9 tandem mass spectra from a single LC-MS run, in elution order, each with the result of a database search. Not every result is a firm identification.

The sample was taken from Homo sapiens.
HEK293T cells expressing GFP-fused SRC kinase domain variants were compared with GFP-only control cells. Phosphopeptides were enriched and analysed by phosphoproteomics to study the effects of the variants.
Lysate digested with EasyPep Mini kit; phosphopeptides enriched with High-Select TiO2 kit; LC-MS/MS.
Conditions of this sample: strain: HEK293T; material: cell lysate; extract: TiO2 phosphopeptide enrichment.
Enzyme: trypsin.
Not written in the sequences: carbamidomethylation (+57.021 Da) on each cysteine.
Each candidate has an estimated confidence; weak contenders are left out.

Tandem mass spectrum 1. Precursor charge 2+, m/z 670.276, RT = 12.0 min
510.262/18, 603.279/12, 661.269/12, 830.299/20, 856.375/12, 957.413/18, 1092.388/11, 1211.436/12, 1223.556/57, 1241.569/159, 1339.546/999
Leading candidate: KS(ph)STSGSDFDTK
Probability: 45%
Next best: KSS(ph)TSGSDFDTK [40%]
The site of the modification is ambiguous.
Observed mass: 1338.537 Da
Identified fragments (best match):
510.262/18 <y4>, 603.279/12 <?>, 661.269/12 <prec-H2O^2>, 830.299/20 <b8>, 856.375/12 <y8>, 957.413/18 <y9>, 1092.388/11 <b10>, 1211.436/12 <y11>, 1223.556/57 <?>, 1241.569/159 <?>, 1339.546/999 <prec>

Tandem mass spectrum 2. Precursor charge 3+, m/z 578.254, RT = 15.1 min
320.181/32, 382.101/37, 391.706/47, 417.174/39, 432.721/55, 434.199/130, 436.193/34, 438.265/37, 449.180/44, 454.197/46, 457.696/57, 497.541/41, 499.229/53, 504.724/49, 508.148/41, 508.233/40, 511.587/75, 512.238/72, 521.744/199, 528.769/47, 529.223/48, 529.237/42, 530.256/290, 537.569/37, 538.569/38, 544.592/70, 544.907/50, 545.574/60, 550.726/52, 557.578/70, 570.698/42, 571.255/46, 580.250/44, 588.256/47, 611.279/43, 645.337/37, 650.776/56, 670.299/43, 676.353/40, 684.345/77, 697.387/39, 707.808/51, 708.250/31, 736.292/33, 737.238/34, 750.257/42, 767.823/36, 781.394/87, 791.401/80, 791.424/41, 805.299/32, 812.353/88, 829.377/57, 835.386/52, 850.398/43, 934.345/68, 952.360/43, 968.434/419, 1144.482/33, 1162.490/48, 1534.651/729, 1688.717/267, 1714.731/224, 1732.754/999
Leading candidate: TPHY(ph)GSQTPLHDGSR
Probability: 55%
Next best: TPHYGSQT(ph)PLHDGSR [30%]
The site of the modification is ambiguous.
Observed mass: 1731.740 Da
Identified fragments (best match):
320.181/32 <?>, 382.101/37 <?>, 391.706/47 <?>, 417.174/39 <y4-NH3>, 432.721/55 <y8-H2O^2>, 434.199/130 <y4>, 436.193/34 <?>, 438.265/37 <?>, 449.180/44 <?>, 454.197/46 <?>, 457.696/57 <?>, 497.541/41 <?>, 499.229/53 <?>, 504.724/49 <?>, 508.148/41 <?>, 508.233/40 <?>, 511.587/75 <?>, 512.238/72 <?>, 521.744/199 <?>, 528.769/47 <?>, 529.223/48 <?>, 529.237/42 <?>, 530.256/290 <?>, 537.569/37 <?>, 538.569/38 <?>, 544.592/70 <?>, 544.907/50 <?>, 545.574/60 <?>, 550.726/52 <?>, 557.578/70 <?>, 570.698/42 <?>, 571.255/46 <y5>, 580.250/44 <?>, 588.256/47 <?>, 611.279/43 <?>, 645.337/37 <?>, 650.776/56 <?>, 670.299/43 <?>, 676.353/40 <?>, 684.345/77 <y6>, 697.387/39 <?>, 707.808/51 <?>, 708.250/31 <?>, 736.292/33 <b13^2>, 737.238/34 <?>, 750.257/42 <int. PHY(ph)GSQ>, 767.823/36 <y13^2>, 781.394/87 <y7>, 791.401/80 <?>, 791.424/41 <?>, 805.299/32 <?>, 812.353/88 <?>, 829.377/57 <?>, 835.386/52 <?>, 850.398/43 <?>, 934.345/68 <b8-H2O>, 952.360/43 <b8>, 968.434/419 <?>, 1144.482/33 <b10-H2O>, 1162.490/48 <b10>, 1534.651/729 <y13>, 1688.717/267 <?>, 1714.731/224 <?>, 1732.754/999 <?>

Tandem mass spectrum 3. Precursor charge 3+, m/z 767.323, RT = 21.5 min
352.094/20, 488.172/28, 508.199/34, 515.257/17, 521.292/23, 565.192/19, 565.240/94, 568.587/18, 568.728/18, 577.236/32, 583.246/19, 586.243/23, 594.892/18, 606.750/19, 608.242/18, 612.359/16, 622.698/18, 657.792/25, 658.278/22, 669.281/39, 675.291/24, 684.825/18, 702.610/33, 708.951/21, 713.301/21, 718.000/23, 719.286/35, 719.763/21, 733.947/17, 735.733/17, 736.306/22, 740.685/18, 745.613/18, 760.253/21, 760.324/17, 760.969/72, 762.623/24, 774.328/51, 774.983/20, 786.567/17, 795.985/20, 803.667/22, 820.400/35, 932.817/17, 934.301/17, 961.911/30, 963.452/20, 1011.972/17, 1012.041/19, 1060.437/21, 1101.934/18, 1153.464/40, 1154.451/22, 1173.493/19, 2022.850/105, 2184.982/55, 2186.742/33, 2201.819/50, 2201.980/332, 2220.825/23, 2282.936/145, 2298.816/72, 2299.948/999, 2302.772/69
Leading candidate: YNTEGRVS(ph)PSPS(ph)QESLSSSK
Probability: 40%
Next best: YNTEGRVS(ph)PS(ph)PSQESLSSSK [10%]; YNTEGRVS(ph)PSPSQES(ph)LSSSK [10%]; YNTEGRVS(ph)PSPSQESLSSS(ph)K [5%]
The site of the modification is ambiguous.
Observed mass: 2298.947 Da
Identified fragments (best match):
352.094/20 <?>, 488.172/28 <?>, 508.199/34 <b4>, 515.257/17 <?>, 521.292/23 <y5>, 565.192/19 <?>, 565.240/94 <y10^2>, 568.587/18 <?>, 568.728/18 <?>, 577.236/32 <b10-H2O^2>, 583.246/19 <?>, 586.243/23 <b10^2>, 594.892/18 <?>, 606.750/19 <?>, 608.242/18 <?>, 612.359/16 <?>, 622.698/18 <?>, 657.792/25 <?>, 658.278/22 <?>, 669.281/39 <b12-H3PO4^2>, 675.291/24 <?>, 684.825/18 <?>, 702.610/33 <?>, 708.951/21 <?>, 713.301/21 <?>, 718.000/23 <?>, 719.286/35 <?>, 719.763/21 <?>, 733.947/17 <?>, 735.733/17 <?>, 736.306/22 <?>, 740.685/18 <?>, 745.613/18 <?>, 760.253/21 <?>, 760.324/17 <?>, 760.969/72 <?>, 762.623/24 <?>, 774.328/51 <?>, 774.983/20 <?>, 786.567/17 <?>, 795.985/20 <?>, 803.667/22 <?>, 820.400/35 <b7>, 932.817/17 <?>, 934.301/17 <?>, 961.911/30 <?>, 963.452/20 <?>, 1011.972/17 <?>, 1012.041/19 <?>, 1060.437/21 <y19-NH3^2>, 1101.934/18 <?>, 1153.464/40 <b10-H2O>, 1154.451/22 <b10-NH3>, 1173.493/19 <?>, 2022.850/105 <y18>, 2184.982/55 <?>, 2186.742/33 <?>, 2201.819/50 <?>, 2201.980/332 <?>, 2220.825/23 <?>, 2282.936/145 <?>, 2298.816/72 <?>, 2299.948/999 <prec>, 2302.772/69 <?>

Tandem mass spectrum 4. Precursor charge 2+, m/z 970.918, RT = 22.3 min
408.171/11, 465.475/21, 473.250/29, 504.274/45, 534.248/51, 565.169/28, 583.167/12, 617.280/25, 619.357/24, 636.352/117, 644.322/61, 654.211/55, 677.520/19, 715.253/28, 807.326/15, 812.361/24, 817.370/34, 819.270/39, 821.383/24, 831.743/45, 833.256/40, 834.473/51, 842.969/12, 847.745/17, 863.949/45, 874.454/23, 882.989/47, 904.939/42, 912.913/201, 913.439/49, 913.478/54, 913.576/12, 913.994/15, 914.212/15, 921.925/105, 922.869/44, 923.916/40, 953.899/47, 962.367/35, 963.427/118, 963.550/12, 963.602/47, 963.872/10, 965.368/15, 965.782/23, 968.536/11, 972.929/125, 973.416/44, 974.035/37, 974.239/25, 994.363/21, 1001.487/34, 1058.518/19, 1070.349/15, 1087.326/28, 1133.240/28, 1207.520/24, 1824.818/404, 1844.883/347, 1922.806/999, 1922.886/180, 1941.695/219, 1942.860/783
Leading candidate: QAS(ph)TDAGTAGALT(ph)PQHVR
Probability: 65%
Next best: QAST(ph)DAGTAGALT(ph)PQHVR [25%]
The site of the modification is ambiguous.
Observed mass: 1939.821 Da
Identified fragments (best match):
408.171/11 <?>, 465.475/21 <?>, 473.250/29 <?>, 504.274/45 <?>, 534.248/51 <?>, 565.169/28 <b5-H2O>, 583.167/12 <b5>, 617.280/25 <?>, 619.357/24 <?>, 636.352/117 <y5>, 644.322/61 <y12^2>, 654.211/55 <b6>, 677.520/19 <?>, 715.253/28 <?>, 807.326/15 <?>, 812.361/24 <?>, 817.370/34 <y6>, 819.270/39 <?>, 821.383/24 <?>, 831.743/45 <?>, 833.256/40 <?>, 834.473/51 <?>, 842.969/12 <?>, 847.745/17 <?>, 863.949/45 <?>, 874.454/23 <?>, 882.989/47 <?>, 904.939/42 <?>, 912.913/201 <?>, 913.439/49 <y7-NH3>, 913.478/54 <?>, 913.576/12 <?>, 913.994/15 <?>, 914.212/15 <?>, 921.925/105 <prec-H3PO4^2>, 922.869/44 <?>, 923.916/40 <?>, 953.899/47 <?>, 962.367/35 <?>, 963.427/118 <?>, 963.550/12 <?>, 963.602/47 <?>, 963.872/10 <?>, 965.368/15 <?>, 965.782/23 <?>, 968.536/11 <?>, 972.929/125 <?>, 973.416/44 <?>, 974.035/37 <?>, 974.239/25 <?>, 994.363/21 <b11-NH3>, 1001.487/34 <y8>, 1058.518/19 <y9>, 1070.349/15 <?>, 1087.326/28 <?>, 1133.240/28 <?>, 1207.520/24 <b13-H3PO4>, 1824.818/404 <?>, 1844.883/347 <?>, 1922.806/999 <?>, 1922.886/180 <?>, 1941.695/219 <?>, 1942.860/783 <?>

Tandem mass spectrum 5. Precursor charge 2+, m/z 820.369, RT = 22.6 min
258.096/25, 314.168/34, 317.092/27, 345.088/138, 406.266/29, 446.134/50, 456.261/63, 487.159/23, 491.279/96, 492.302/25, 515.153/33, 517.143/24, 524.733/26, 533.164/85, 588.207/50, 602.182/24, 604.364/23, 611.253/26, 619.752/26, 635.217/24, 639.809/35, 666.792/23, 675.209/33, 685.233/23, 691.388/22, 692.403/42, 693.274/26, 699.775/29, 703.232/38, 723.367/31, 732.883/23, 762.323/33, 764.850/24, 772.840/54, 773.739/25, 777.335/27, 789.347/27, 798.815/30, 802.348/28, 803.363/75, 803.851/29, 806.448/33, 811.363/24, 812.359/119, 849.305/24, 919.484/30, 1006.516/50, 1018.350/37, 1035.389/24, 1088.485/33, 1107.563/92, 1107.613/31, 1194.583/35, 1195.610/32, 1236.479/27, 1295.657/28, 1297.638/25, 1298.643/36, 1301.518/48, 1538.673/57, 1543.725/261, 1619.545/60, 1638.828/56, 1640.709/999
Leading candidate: TY(ph)TSTSNNSISGSLK
Probability: 99%
Chemical formula: C64H107N18O30P
Theoretical neutral mass: 1638.7138 Da
Matched intensity: 25%
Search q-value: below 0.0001
Observed mass: 1638.723 Da
Identified fragments:
258.096/25 <?>, 314.168/34 <?>, 317.092/27 <a2>, 345.088/138 <b2>, 406.266/29 <?>, 446.134/50 <b3>, 456.261/63 <?>, 487.159/23 <?>, 491.279/96 <y5>, 492.302/25 <?>, 515.153/33 <b4-H2O>, 517.143/24 <?>, 524.733/26 <?>, 533.164/85 <b4>, 588.207/50 <?>, 602.182/24 <?>, 604.364/23 <y6>, 611.253/26 <?>, 619.752/26 <?>, 635.217/24 <?>, 639.809/35 <y13-NH3^2>, 666.792/23 <?>, 675.209/33 <?>, 685.233/23 <?>, 691.388/22 <y7>, 692.403/42 <?>, 693.274/26 <?>, 699.775/29 <?>, 703.232/38 <b6-H2O>, 723.367/31 <?>, 732.883/23 <?>, 762.323/33 <?>, 764.850/24 <?>, 772.840/54 <?>, 773.739/25 <?>, 777.335/27 <?>, 789.347/27 <?>, 798.815/30 <?>, 802.348/28 <?>, 803.363/75 <?>, 803.851/29 <?>, 806.448/33 <?>, 811.363/24 <prec-H2O^2>, 812.359/119 <?>, 849.305/24 <?>, 919.484/30 <y9>, 1006.516/50 <y10>, 1018.350/37 <b9-H2O>, 1035.389/24 <?>, 1088.485/33 <?>, 1107.563/92 <y11>, 1107.613/31 <?>, 1194.583/35 <y12>, 1195.610/32 <?>, 1236.479/27 <b11>, 1295.657/28 <y13>, 1297.638/25 <?>, 1298.643/36 <?>, 1301.518/48 <?>, 1538.673/57 <y14>, 1543.725/261 <?>, 1619.545/60 <?>, 1638.828/56 <?>, 1640.709/999 <?>

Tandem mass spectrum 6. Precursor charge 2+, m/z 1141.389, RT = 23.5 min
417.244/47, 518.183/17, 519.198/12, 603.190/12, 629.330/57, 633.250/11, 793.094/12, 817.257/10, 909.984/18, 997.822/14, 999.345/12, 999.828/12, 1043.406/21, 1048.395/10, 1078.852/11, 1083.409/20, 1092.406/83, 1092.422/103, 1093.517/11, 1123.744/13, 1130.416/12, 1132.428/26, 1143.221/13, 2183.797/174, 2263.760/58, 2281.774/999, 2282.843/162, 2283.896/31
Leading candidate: TWDDDS(ph)DPES(ph)ETDPDAQAK
Probability: 40%
Next best: TWDDDS(ph)DPESET(ph)DPDAQAK [35%]; TWDDDSDPES(ph)ET(ph)DPDAQAK [15%]
The site of the modification is ambiguous.
Observed mass: 2280.763 Da
Identified fragments (best match):
417.244/47 <y4>, 518.183/17 <b4>, 519.198/12 <?>, 603.190/12 <?>, 629.330/57 <y6>, 633.250/11 <?>, 793.094/12 <?>, 817.257/10 <b7-H3PO4>, 909.984/18 <?>, 997.822/14 <y17^2>, 999.345/12 <?>, 999.828/12 <?>, 1043.406/21 <?>, 1048.395/10 <?>, 1078.852/11 <?>, 1083.409/20 <?>, 1092.406/83 <prec-H3PO4^2>, 1092.422/103 <?>, 1093.517/11 <?>, 1123.744/13 <?>, 1130.416/12 <?>, 1132.428/26 <?>, 1143.221/13 <?>, 2183.797/174 <?>, 2263.760/58 <?>, 2281.774/999 <prec>, 2282.843/162 <?>, 2283.896/31 <?>

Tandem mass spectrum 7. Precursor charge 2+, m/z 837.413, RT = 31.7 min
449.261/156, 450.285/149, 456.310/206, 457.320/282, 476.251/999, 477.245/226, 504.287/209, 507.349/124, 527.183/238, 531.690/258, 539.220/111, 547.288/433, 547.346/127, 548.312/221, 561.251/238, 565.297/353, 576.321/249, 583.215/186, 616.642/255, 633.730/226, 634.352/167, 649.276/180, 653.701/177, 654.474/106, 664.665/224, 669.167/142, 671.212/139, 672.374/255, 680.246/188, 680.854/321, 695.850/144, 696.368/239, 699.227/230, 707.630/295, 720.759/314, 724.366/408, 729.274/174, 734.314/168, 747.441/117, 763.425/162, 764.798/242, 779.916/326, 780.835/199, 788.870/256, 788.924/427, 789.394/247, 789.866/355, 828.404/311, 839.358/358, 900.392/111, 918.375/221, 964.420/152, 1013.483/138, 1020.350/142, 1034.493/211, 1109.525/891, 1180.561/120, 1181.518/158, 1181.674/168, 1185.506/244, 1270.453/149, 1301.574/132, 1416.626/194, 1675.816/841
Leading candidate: EPGPIAPSTNSS(ph)PVLK
Probability: 65%
Next best: EPGPIAPSTNS(ph)SPVLK [15%]
The site of the modification is ambiguous.
Observed mass: 1672.811 Da
Identified fragments (best match):
449.261/156 <?>, 450.285/149 <?>, 456.310/206 <?>, 457.320/282 <?>, 476.251/999 <b5-H2O>, 477.245/226 <?>, 504.287/209 <?>, 507.349/124 <?>, 527.183/238 <?>, 531.690/258 <?>, 539.220/111 <?>, 547.288/433 <b6-H2O>, 547.346/127 <?>, 548.312/221 <?>, 561.251/238 <?>, 565.297/353 <b6>, 576.321/249 <?>, 583.215/186 <?>, 616.642/255 <?>, 633.730/226 <?>, 634.352/167 <?>, 649.276/180 <?>, 653.701/177 <?>, 654.474/106 <?>, 664.665/224 <?>, 669.167/142 <?>, 671.212/139 <?>, 672.374/255 <?>, 680.246/188 <?>, 680.854/321 <?>, 695.850/144 <y13^2>, 696.368/239 <?>, 699.227/230 <?>, 707.630/295 <?>, 720.759/314 <?>, 724.366/408 <y14^2>, 729.274/174 <?>, 734.314/168 <?>, 747.441/117 <?>, 763.425/162 <?>, 764.798/242 <?>, 779.916/326 <?>, 780.835/199 <?>, 788.870/256 <?>, 788.924/427 <?>, 789.394/247 <?>, 789.866/355 <?>, 828.404/311 <prec-H2O^2>, 839.358/358 <?>, 900.392/111 <?>, 918.375/221 <?>, 964.420/152 <?>, 1013.483/138 <?>, 1020.350/142 <?>, 1034.493/211 <b11-NH3>, 1109.525/891 <y10>, 1180.561/120 <y11>, 1181.518/158 <?>, 1181.674/168 <?>, 1185.506/244 <?>, 1270.453/149 <?>, 1301.574/132 <?>, 1416.626/194 <?>, 1675.816/841 <?>

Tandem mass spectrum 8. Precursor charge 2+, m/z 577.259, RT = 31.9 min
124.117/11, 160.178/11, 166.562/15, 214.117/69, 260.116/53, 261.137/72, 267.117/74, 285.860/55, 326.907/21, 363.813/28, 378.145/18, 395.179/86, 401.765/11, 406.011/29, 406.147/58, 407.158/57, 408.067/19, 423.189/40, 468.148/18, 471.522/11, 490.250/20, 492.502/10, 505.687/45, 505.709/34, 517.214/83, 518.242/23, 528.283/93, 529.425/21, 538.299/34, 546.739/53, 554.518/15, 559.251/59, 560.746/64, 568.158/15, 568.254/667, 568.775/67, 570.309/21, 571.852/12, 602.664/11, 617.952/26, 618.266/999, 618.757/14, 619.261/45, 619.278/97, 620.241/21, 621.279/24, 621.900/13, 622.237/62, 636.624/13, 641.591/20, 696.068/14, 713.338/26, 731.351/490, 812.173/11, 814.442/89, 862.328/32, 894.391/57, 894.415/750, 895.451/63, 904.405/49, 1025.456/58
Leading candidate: QMYITY(ph)VR
Probability: 99%
Chemical formula: C49H77N12O16PS
Theoretical neutral mass: 1152.5039 Da
Matched intensity: 64%
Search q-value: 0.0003
Observed mass: 1152.503 Da
Identified fragments:
124.117/11 <?>, 160.178/11 <?>, 166.562/15 <?>, 214.117/69 <?>, 260.116/53 <?>, 261.137/72 <?>, 267.117/74 <?>, 285.860/55 <?>, 326.907/21 <?>, 363.813/28 <?>, 378.145/18 <?>, 395.179/86 <a3>, 401.765/11 <?>, 406.011/29 <?>, 406.147/58 <b3-NH3>, 407.158/57 <?>, 408.067/19 <?>, 423.189/40 <?>, 468.148/18 <?>, 471.522/11 <?>, 490.250/20 <?>, 492.502/10 <?>, 505.687/45 <?>, 505.709/34 <?>, 517.214/83 <y3>, 518.242/23 <b4-H2O>, 528.283/93 <?>, 529.425/21 <?>, 538.299/34 <?>, 546.739/53 <?>, 554.518/15 <?>, 559.251/59 <?>, 560.746/64 <?>, 568.158/15 <?>, 568.254/667 <prec-H2O^2>, 568.775/67 <?>, 570.309/21 <?>, 571.852/12 <?>, 602.664/11 <?>, 617.952/26 <?>, 618.266/999 <y4>, 618.757/14 <?>, 619.261/45 <?>, 619.278/97 <?>, 620.241/21 <?>, 621.279/24 <?>, 621.900/13 <?>, 622.237/62 <?>, 636.624/13 <?>, 641.591/20 <?>, 696.068/14 <?>, 713.338/26 <y5-H2O>, 731.351/490 <y5>, 812.173/11 <?>, 814.442/89 <?>, 862.328/32 <b6-H2O>, 894.391/57 <?>, 894.415/750 <y6>, 895.451/63 <?>, 904.405/49 <?>, 1025.456/58 <y7>

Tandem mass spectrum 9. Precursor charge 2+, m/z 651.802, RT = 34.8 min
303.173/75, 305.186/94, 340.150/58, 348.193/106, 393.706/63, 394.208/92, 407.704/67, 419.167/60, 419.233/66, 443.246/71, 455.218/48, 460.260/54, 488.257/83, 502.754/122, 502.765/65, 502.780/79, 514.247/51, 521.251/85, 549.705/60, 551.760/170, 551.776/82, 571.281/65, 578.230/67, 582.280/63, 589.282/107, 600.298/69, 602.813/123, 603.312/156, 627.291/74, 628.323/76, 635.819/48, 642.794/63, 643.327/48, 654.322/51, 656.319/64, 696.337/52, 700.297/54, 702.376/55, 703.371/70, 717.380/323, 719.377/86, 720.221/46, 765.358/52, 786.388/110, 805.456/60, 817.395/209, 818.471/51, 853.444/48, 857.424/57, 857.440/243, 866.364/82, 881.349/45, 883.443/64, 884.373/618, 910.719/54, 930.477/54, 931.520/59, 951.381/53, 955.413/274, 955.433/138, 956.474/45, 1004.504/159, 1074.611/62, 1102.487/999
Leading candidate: SIFAS(ph)PESVTGK
Probability: 90%
Chemical formula: C54H88N13O22P
Theoretical neutral mass: 1301.5904 Da
Matched intensity: 54%
Observed mass: 1301.589 Da
Identified fragments:
303.173/75 <?>, 305.186/94 <y3>, 340.150/58 <?>, 348.193/106 <b3>, 393.706/63 <y8-H3PO4^2>, 394.208/92 <?>, 407.704/67 <?>, 419.167/60 <?>, 419.233/66 <b4>, 443.246/71 <?>, 455.218/48 <?>, 460.260/54 <?>, 488.257/83 <b5-H3PO4>, 502.754/122 <y10-H3PO4^2>, 502.765/65 <?>, 502.780/79 <?>, 514.247/51 <?>, 521.251/85 <?>, 549.705/60 <?>, 551.760/170 <?>, 551.776/82 <?>, 571.281/65 <?>, 578.230/67 <?>, 582.280/63 <?>, 589.282/107 <?>, 600.298/69 <?>, 602.813/123 <prec-H3PO4^2>, 603.312/156 <prec-H3PO4^2 iso1>, 627.291/74 <?>, 628.323/76 <?>, 635.819/48 <?>, 642.794/63 <prec-H2O^2>, 643.327/48 <?>, 654.322/51 <?>, 656.319/64 <?>, 696.337/52 <?>, 700.297/54 <?>, 702.376/55 <?>, 703.371/70 <?>, 717.380/323 <y7>, 719.377/86 <?>, 720.221/46 <?>, 765.358/52 <?>, 786.388/110 <y8-H3PO4>, 805.456/60 <?>, 817.395/209 <?>, 818.471/51 <?>, 853.444/48 <?>, 857.424/57 <?>, 857.440/243 <y9-H3PO4>, 866.364/82 <y8-H2O>, 881.349/45 <b8-H2O>, 883.443/64 <?>, 884.373/618 <y8>, 910.719/54 <?>, 930.477/54 <?>, 931.520/59 <?>, 951.381/53 <?>, 955.413/274 <y9>, 955.433/138 <?>, 956.474/45 <?>, 1004.504/159 <y10-H3PO4>, 1074.611/62 <?>, 1102.487/999 <y10>